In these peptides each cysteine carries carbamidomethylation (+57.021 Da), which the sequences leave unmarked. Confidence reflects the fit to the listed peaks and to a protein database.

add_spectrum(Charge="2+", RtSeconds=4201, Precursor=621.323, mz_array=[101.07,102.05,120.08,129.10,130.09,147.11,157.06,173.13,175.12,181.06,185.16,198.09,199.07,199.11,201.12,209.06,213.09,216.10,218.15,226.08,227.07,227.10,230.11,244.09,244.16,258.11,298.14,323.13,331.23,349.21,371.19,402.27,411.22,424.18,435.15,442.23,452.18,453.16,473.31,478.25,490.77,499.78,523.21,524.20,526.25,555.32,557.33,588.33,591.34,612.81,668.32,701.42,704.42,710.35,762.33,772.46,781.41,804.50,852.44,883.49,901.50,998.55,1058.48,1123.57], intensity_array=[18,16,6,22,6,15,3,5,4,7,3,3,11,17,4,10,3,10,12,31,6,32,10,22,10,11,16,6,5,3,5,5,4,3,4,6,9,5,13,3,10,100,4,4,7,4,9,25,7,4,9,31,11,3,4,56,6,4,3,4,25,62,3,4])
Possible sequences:
1. ENPEALDAALAK [99%]
Modified residues: none
Chemical formula: C53H88N14O20
Calculated mass: 1240.6299 Da
Intensity explained: 77%
Backbone bonds with an ion: 10 of 11
Peak labels: 102.05 a1, 129.10 y1-H2O, 130.09 y1-NH3, 147.11 y1, 199.11 int(PE-CO), 201.12 y2-NH3, 216.10 a2, 218.15 y2, 226.08 b2-H2O, 227.07 b2-NH3, 227.10 int(PE), 244.09 b2, 258.11 int(DAA), 298.14 int(PEA), 323.13 b3-H2O, 331.23 y3, 371.19 int(ALDA), 402.27 y4, 411.22 int(PEAL), 452.18 b4-H2O, 453.16 b4-NH3, 473.31 y5, 490.77 y10-H2O++, 499.78 y10++, 523.21 b5-H2O, 524.20 b5-NH3, 526.25 int(PEALD), 588.33 y6, 612.81 p-NH3++, 701.42 y7, 772.46 y8, 883.49 y9-H2O, 901.50 y9, 998.55 y10

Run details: The proteins underwent trypsin digestion. Acquisition: HCD on Orbitrap Exploris 480.